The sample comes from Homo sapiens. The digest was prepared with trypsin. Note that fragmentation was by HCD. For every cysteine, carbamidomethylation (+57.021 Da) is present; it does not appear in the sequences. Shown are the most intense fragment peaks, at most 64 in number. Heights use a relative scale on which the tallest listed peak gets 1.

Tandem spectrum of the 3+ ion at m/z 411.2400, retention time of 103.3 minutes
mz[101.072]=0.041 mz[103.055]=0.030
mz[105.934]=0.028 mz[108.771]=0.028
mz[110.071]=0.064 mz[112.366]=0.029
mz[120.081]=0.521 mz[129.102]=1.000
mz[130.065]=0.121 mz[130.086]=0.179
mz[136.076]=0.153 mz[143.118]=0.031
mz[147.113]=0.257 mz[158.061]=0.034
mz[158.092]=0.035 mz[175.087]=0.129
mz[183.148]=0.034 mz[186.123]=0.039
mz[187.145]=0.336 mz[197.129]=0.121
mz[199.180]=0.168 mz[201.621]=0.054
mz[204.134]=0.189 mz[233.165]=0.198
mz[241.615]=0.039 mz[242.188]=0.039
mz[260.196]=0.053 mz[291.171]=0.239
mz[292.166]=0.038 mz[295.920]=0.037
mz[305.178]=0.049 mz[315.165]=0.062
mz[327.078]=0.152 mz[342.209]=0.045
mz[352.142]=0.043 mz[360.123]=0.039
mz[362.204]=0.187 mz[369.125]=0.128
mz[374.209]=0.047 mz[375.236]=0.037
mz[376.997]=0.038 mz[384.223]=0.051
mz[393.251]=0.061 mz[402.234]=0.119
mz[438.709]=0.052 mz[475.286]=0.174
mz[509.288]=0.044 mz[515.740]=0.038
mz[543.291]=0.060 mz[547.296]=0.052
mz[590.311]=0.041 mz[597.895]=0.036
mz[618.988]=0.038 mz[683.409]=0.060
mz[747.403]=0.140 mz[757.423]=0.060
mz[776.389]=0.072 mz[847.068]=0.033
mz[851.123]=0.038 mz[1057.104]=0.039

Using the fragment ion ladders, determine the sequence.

Precursor m/z = 411.2400, charge = 3+, neutral mass = 1230.698 Da.

y series from the C-terminal end, starting value H2O + H+ (19.018):
y1 147.113: +128.095 = K
y2 204.134: +57.021 = G
y3 291.171: +87.037 = S
y4 362.204: +71.033 = A
y5 475.286: +113.082 = L/I
y6 590.311: +115.025 = D
y7 776.389: +186.078 = W
Subtract the last y ion from the whole peptide (MH+): 455.32 = a gap, left open

That gives [455.32 Da]WDLASGK; these steps do not settle the rest. L stands for leucine or isoleucine, which have the same mass.

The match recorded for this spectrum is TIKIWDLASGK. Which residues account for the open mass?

TIKI weighs 455.311, for the gap of 455.32.
Calculated mass 1230.697 Da; observed 1230.698 Da.

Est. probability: 99%
Labelled peaks: 147.113 (y1 +K) | 204.134 (y2 +G) | 291.171 (y3 +S) | 362.204 (y4 +A) | 475.286 (y5 +L) | 590.311 (y6 +D) | 776.389 (y7 +W) | 509.288 (y9 2+ +KI) | 757.423 (b6) | 129.102 (y1-H2O) | 130.086 (y1-NH3) | 186.123 (y2-H2O) | 197.129 (b2-H2O) | 187.145 (a2) | 543.291 (internal-KIWD)